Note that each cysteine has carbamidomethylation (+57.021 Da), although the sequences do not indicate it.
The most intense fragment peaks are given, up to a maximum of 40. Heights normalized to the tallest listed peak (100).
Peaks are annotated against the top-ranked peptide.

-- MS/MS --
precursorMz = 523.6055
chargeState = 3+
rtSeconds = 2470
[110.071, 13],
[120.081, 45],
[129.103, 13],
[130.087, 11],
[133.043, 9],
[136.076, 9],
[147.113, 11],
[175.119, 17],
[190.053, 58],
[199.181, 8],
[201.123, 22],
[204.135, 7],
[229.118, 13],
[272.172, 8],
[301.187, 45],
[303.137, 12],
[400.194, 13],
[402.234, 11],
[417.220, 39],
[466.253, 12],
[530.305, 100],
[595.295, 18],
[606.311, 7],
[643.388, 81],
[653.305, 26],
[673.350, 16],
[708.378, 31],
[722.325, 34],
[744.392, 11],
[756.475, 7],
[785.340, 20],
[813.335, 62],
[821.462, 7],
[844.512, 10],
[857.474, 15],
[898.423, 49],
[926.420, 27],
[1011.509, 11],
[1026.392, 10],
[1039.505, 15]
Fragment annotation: 175.12 -> y1 +R; 417.22 -> y3 +NQ; 530.31 -> y4 +I; 643.39 -> y5 +L; 756.48 -> y6 +I; 653.31 -> b5; 813.34 -> b6 +C; 926.42 -> b7 +I; 1039.51 -> b8 +L; 400.19 -> y3-NH3; 785.34 -> a6; 898.42 -> a7; 1011.51 -> a8; 120.08 -> Imm-F; 133.04 -> Imm-C(cam); 136.08 -> Imm-Y
Putative peptide: FYRGECILINQR (99%)
PTMs: only the fixed ones
Formula: C69H109N21O19S
Calculated monoisotopic mass: 1567.7929 Da
Precursor mass error: +1.1 ppm
Bonds covered: 6 of 11
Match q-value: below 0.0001
From protein: Caspase-3 (C4Q500)
Position in protein: 54-65
Taxon: Schistosoma mansoni
Precursor neutral mass: 1567.795 Da
Looks chimeric with: IDAVCHEGEQMILEGHPR (4+, m/z 523.50): 229.12 -> b2; 272.17 -> y2; 466.25 -> y4; 595.30 -> y5; 708.38 -> y6; 821.46 -> y7

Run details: Sample source (organism): Schistosoma mansoni. The sample: material: esophageal fragment; time: adult, 45 days after mouse infection. Proteolysis: trypsin.